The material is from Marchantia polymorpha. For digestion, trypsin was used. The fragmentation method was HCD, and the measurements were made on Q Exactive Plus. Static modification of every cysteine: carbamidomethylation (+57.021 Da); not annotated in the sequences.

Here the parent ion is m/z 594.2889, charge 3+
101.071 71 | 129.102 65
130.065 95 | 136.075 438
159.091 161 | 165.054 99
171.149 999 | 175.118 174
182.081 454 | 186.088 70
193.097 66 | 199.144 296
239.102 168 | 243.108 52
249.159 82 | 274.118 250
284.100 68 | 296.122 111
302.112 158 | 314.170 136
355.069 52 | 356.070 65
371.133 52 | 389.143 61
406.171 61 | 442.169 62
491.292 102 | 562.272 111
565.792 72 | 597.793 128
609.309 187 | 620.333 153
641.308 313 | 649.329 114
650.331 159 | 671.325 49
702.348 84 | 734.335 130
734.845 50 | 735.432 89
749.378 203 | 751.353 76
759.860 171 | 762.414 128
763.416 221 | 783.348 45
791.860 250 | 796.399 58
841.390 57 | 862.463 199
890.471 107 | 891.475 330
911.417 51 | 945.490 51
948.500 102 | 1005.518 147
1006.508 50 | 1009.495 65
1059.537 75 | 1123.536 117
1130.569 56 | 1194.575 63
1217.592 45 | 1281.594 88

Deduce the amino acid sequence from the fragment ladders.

Precursor: m/z 594.2889; charge: 3+; neutral mass: 1779.845 Da.

With water plus a proton (19.018) as the starting point, the y ladder from the C-terminus reads:
y1 175.118: +156.100 = R
y ion 491.292: +316.174 = a gap (residues unknown)
y ion 620.333: +129.041 = E
y ion 749.378: +129.045 = E
y ion 862.463: +113.085 = L/I
y ion 1009.495: +147.032 = M(+15.99)
y ion 1123.536: +114.041 = N
y ion 1194.575: +71.039 = A
Last y ion to whole peptide (MH+): 586.28 = a gap (residues unknown)

b series, N-terminal end first, starting from the mass of a proton (1.007):
b2 199.144: +198.137 = a gap consistent with V + V
b3 314.170: +115.026 = D

b 314.170 plus y 1194.575 differs from the neutral mass plus two protons by 273.11 = a mass that would fit C(+57.02) + L/I, or S + W

Partial sequence: <gap 198.137>D<gap 273.11>ANM(+15.99)LEE<gap 316.174>R. Mass does not tell L from I, so L stands for either.

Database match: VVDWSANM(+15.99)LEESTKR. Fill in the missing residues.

VV weighs 198.137, for the gap of 198.137.
WS weighs 273.111, for the gap of 273.11.
STK weighs 316.175, for the gap of 316.174.
Whole peptide: calculated 1779.846 Da, measured 1779.845.

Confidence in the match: 99%
Fragment annotation: 175.118: y1 | 491.292: y4 | 620.333: y5 | 749.378: y6 | 862.463: y7 | 1009.495: y8 | 1123.536: y9 | 562.272: y9++ | 1194.575: y10 | 597.793: y10++ | 641.308: y11++ | 791.860: y13++ | 841.390: y14++ | 199.144: b2 | 314.170: b3 | 1059.537: y9-CH4SO | 565.792: y10-CH4SO++ | 609.309: y11-CH4SO++ | 759.860: y13-CH4SO++ | 783.348: y13-NH3++ | 171.149: a2 | 186.088: internal AN | 274.118: internal WS | 302.112: internal DW | 371.133: internal DWS-H2O | 389.143: internal DWS | 159.091: imm W
Probable co-eluting peptide: RLESYIQGGY (2+), giving 182.081: y1 | 239.102: y2 | 296.122: y3 | 649.329: b5 | 762.414: b6 | 890.471: b7